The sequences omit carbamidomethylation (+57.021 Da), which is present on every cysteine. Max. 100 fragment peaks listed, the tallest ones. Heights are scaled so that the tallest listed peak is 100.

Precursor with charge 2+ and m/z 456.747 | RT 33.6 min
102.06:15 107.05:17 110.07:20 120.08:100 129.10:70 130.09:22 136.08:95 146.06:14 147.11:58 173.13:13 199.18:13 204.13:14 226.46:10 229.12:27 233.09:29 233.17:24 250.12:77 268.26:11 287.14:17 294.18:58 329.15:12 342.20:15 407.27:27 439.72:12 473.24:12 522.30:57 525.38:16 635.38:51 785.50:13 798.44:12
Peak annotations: F immonium 120.08; Y immonium 136.08; a(2) 250.12; y(1)-H2O 129.10; y(1) 147.11; y(2) 294.18; y(4) 522.30; y(5) 635.38; y(3) 407.27; internal LD 229.12; y(1)-NH3 130.09; internal LDI 342.20; y(6) 798.44
Interpretation: NYLDIFK (firm)
Modified residues: none | Formula: C44H65N9O12 | Calculated mass: 911.4753 Da | Share of listed intensity explained: 72% | Bond coverage: 6 of 6 | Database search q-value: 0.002 | Observed mass: 911.479 Da

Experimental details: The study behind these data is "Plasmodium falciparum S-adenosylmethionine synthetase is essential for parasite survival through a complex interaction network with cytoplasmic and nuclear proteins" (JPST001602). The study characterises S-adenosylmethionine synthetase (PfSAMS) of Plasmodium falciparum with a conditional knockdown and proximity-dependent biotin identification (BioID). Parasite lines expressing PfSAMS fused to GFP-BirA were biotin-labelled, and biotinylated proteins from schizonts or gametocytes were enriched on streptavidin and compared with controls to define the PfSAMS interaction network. Sample conditions: organism: Plasmodium falciparum; strain: NF54; extract: streptavidin pull-down of biotinylated proteins; method: nanoLC-MS/MS Orbitrap Exploris 480 DDA positive mode. Proteolysis: trypsin. The experiment used HCD for fragmentation.